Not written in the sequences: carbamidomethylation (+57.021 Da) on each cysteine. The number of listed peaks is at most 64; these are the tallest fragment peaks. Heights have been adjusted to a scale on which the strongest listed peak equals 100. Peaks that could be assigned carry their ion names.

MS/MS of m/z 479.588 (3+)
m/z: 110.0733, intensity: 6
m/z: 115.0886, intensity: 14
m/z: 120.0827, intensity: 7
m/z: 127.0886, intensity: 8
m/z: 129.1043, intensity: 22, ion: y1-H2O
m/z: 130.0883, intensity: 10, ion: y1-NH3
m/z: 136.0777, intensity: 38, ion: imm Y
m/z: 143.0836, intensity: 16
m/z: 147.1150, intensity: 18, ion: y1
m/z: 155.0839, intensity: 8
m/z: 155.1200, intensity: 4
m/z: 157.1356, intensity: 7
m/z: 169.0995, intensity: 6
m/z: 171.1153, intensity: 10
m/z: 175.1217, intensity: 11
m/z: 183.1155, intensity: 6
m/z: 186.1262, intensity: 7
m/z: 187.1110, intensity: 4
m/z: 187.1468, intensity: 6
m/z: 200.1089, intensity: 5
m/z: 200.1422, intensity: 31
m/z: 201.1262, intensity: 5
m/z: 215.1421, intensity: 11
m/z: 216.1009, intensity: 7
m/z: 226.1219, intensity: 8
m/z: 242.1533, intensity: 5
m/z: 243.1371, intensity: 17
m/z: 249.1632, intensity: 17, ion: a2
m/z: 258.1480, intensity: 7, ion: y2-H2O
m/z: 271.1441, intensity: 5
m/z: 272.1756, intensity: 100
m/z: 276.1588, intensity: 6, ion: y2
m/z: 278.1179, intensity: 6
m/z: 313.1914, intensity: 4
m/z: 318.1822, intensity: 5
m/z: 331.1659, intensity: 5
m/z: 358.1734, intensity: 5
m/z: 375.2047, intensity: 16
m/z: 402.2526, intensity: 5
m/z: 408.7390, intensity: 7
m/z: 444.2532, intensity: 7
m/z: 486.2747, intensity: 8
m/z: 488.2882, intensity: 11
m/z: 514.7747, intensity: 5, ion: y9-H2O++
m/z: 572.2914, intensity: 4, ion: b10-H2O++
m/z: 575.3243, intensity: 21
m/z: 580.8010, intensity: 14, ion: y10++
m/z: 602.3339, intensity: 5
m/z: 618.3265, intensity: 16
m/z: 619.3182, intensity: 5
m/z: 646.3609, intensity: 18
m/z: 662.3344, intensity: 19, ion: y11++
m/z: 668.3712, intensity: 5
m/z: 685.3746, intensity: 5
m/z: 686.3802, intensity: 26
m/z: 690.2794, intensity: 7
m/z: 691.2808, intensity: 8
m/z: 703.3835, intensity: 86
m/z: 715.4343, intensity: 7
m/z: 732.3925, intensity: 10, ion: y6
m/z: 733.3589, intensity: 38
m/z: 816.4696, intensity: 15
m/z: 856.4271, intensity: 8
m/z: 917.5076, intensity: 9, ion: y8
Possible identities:
1. IYNEGKEDVLEK (high)
PTMs: none
Chemical formula: C63H101N15O23
Intensity explained: 21%
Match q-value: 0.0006

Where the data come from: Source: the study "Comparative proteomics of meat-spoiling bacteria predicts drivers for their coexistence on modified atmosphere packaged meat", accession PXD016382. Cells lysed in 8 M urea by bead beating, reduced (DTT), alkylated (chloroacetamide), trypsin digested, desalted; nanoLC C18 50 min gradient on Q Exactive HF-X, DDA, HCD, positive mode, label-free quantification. Sample details: material: bacterial cells; medium: meat simulation medium; time: exponential growth phase. The enzyme used for digestion was trypsin. The spectra come from Q Exactive HF-X, and fragmentation was by HCD.